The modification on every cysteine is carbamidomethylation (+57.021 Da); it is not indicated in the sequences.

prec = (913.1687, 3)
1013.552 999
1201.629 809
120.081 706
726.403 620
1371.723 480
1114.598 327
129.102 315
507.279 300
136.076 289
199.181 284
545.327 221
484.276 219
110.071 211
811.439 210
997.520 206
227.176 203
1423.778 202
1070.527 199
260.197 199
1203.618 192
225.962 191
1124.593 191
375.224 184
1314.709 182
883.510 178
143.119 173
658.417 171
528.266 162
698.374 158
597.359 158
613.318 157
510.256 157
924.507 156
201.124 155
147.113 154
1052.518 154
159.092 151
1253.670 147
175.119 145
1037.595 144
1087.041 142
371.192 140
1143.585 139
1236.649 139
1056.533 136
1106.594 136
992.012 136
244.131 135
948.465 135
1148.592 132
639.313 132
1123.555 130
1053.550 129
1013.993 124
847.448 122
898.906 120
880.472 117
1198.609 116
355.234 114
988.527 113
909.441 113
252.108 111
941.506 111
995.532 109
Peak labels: 199.18 is a2, 201.12 is int. LS, 227.18 is b2, 244.13 is int. DK, 260.20 is y2, 355.23 is b3, 371.19 is int. IQE, 375.22 is y3, 484.28 is b4, 507.28 is y9^2, 528.27 is int. PTLSE, 545.33 is y5, 597.36 is b5, 658.42 is y6, 726.40 is b6, 924.51 is b8, 995.53 is y9-18, 1013.55 is y9, 1037.60 is b9, 1114.60 is y10, 1201.63 is y11, 1236.65 is b11-17, 1253.67 is b11, 1314.71 is y12, 1371.72 is y13, 1423.78 is b13
Peptide call: LIQELEPTLSELGISTPEELGIDKL
Posterior probability: 0.99
Calculated monoisotopic mass: 2736.4685 Da; Matched intensity: 52%; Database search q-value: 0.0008; Order taken from the database: P7-T8, S10-E11, P17-E19, G21-I22, K24-L25

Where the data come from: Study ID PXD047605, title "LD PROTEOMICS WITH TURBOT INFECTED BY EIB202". Species of origin: Scophthalmus maximus. Experimental condition: material: liver lipid droplets; time: 48 hours post-injection; treatment: PBS injection (control). Enzyme: trypsin. Instrument and fragmentation method: Q Exactive HF, HCD.